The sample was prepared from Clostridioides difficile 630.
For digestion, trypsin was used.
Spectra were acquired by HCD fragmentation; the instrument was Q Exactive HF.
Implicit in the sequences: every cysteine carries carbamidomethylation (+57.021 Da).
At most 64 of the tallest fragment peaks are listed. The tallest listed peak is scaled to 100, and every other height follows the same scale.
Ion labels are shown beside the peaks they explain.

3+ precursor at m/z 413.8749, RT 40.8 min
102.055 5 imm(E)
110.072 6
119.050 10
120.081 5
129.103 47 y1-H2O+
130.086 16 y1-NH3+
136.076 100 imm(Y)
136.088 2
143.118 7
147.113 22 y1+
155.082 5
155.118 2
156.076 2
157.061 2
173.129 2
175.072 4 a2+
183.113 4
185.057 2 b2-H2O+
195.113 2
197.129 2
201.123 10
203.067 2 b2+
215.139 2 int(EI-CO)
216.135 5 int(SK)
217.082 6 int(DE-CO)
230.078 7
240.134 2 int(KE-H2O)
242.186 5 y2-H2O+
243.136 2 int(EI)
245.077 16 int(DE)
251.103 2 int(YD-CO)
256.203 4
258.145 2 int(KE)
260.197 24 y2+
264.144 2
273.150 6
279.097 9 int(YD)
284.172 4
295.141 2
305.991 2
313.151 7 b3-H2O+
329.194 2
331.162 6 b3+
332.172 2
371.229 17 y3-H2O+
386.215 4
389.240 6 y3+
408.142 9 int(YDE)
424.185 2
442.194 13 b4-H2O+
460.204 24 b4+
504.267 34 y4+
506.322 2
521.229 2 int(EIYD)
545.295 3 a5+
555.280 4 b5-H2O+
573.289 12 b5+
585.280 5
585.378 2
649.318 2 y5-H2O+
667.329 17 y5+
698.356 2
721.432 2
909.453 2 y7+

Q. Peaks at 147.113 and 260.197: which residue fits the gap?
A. The two peaks differ by 113.084; this matches leucine or isoleucine (L/I), residue mass 113.084.

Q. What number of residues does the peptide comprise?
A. Residue count: 10.

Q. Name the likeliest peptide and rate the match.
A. DSKEIYDELK
Confidence: 0.99